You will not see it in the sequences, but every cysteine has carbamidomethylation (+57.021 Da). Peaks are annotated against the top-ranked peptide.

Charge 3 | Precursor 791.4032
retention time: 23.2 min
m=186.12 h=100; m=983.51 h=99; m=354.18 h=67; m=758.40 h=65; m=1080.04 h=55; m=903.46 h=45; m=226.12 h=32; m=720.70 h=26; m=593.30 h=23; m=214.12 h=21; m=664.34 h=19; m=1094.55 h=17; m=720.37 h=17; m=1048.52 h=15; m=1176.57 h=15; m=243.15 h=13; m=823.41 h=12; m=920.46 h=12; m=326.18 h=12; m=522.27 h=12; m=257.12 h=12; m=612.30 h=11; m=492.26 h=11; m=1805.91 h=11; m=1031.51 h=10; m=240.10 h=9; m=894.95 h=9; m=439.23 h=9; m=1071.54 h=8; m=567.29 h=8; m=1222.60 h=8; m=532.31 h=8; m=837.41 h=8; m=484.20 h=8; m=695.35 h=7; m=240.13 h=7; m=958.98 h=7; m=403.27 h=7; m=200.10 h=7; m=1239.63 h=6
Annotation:
403.27: y3 +QKK
532.31: y4 +E
758.40: y6 +PE
983.51: y8 +PQ
492.26: y8(2+)
1239.63: y10 +QQ
1805.91: y16
903.46: y16(2+)
1031.51: y19(2+) +GAQ
1080.04: y20(2+) +P
720.37: y20(3+)
214.12: b2 +NV
439.23: b5 +PGA
567.29: b6 +Q
664.34: b7 +P
1094.55: y9-17
1222.60: y10-17
894.95: y16-17(2+)
958.98: y17-17(2+)
1071.54: y20-17(2+)
186.12: a2
200.10: internal AQ
226.12: internal QP
240.13: internal PAA
257.12: internal QQ
354.18: internal QQP
484.20: internal QPEE
522.27: internal PGAQPA
612.30: internal PEEQK
720.70: y20(3+) isotope
Rank 1: NVPGAQPAAAQQQQPQPEEQKK [fairly confident]
PTMs: none
Chemical formula: C100H162N32O35
Precursor error: -0.1 ppm
Matched intensity: 85%
Cleavages seen: 10 of 21
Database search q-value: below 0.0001
Organism: Chaetomium thermophilum
Neutral mass: 2371.188 Da

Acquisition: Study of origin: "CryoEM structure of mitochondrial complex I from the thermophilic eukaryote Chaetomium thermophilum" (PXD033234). The sample was prepared from Thermochaetoides thermophila. Mitochondrial complex I was purified from the thermophilic fungus Chaetomium thermophilum for a cryo-EM structure study. A single proteomic run checks the protein composition of the purified complex. Sample details: material: purified mitochondrial complex I. Digested with trypsin. Mass spectrometer Orbitrap Fusion Lumos, fragmentation HCD.